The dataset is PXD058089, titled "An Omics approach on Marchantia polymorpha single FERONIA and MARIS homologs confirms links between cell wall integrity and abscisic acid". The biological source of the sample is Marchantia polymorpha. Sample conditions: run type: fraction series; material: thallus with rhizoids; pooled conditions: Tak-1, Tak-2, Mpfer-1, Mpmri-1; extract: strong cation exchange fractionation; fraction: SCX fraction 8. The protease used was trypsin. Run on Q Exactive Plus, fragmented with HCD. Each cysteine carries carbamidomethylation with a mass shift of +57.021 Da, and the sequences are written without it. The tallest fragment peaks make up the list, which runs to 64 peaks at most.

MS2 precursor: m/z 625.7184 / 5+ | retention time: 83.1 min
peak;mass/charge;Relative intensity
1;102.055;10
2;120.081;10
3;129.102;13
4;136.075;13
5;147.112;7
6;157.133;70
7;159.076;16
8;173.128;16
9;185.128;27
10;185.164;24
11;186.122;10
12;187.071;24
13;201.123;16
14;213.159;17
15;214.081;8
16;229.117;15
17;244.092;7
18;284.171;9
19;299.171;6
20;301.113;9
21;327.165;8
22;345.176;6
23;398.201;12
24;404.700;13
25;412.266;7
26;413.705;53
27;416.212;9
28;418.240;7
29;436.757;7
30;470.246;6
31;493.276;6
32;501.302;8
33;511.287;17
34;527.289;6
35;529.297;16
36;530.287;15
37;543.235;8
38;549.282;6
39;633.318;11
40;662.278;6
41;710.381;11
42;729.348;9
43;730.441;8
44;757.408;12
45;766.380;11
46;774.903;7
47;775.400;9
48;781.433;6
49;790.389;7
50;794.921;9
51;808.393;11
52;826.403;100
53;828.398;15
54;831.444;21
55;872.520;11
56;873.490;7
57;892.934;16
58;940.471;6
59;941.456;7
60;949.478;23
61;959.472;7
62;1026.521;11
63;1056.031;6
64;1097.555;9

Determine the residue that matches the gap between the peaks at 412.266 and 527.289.
The two peaks differ by 115.023; this matches aspartate (D), residue mass 115.027.

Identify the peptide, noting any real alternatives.
AIGSSILDAGENVLSEDKEVASLPSDDKHK
Match confidence: 0.99
Could also be: none

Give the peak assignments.
826.403 = y7, 157.133 = a2, 413.705 = y7 2+, 185.128 = b2, 187.071 = int DA, 185.164 = int VL-CO, 949.478 = y17 2+, 213.159 = int VL, 511.287 = b6-H2O, 529.297 = b6, 201.123 = int SI, 173.128 = int SI-CO, 159.076 = int AS, 892.934 = y16 2+, 828.398 = y23 3+, 229.117 = int LD, 129.102 = y1-H2O, 404.700 = y7-H2O 2+, 398.201 = b5-H2O, 757.408 = b8, 633.318 = y17 3+, 766.380 = y21 3+, 1026.521 = y9, 808.393 = y7-H2O, 102.055 = E immonium, 284.171 = y2, 1097.555 = y10, 416.212 = b5, 729.348 = y6, 301.113 = int GEN, 543.235 = int PSDDK, 501.302 = a6, 147.112 = y1, 412.266 = y3, 244.092 = int EN, 1056.031 = y19 2+, 940.471 = y17-H2O 2+, 549.282 = y10 2+, 527.289 = y4, 345.176 = int IGSS, 470.246 = y8 2+

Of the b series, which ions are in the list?
b2, b5, b6 and b8.